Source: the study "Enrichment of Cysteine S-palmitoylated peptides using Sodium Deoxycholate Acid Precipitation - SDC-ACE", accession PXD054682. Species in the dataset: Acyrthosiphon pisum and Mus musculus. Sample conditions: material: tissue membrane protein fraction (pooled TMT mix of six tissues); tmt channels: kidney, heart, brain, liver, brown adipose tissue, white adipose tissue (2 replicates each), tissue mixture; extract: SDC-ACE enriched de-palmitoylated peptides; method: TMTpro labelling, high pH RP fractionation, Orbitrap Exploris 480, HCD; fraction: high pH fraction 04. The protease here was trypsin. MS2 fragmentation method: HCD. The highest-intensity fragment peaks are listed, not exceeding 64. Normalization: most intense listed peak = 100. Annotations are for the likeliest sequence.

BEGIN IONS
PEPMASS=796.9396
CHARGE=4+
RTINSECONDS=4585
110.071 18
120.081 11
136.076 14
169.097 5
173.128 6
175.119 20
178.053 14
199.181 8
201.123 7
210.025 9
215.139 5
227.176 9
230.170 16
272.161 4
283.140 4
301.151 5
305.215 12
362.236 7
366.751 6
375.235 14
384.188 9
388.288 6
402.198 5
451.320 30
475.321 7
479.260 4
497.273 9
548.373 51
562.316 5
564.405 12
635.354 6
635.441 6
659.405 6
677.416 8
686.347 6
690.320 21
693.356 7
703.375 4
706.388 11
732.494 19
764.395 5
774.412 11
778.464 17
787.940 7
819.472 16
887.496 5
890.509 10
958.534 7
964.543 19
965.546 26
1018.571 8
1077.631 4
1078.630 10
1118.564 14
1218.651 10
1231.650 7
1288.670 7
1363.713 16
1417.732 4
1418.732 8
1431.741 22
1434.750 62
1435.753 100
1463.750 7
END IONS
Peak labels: 451.320 is y1+, 732.494 is y4+, 564.405 is y2+, 305.215 is tag ion, 227.176 is b2+, 199.181 is a2+, 366.751 is y4++, 635.441 is y3+
Best candidate: LIIVEGC[+57.0215]QRQGAIVAVTGDGVNDSPALK[+304.2071]
Match confidence: 60%
Could also be: anything else (40%)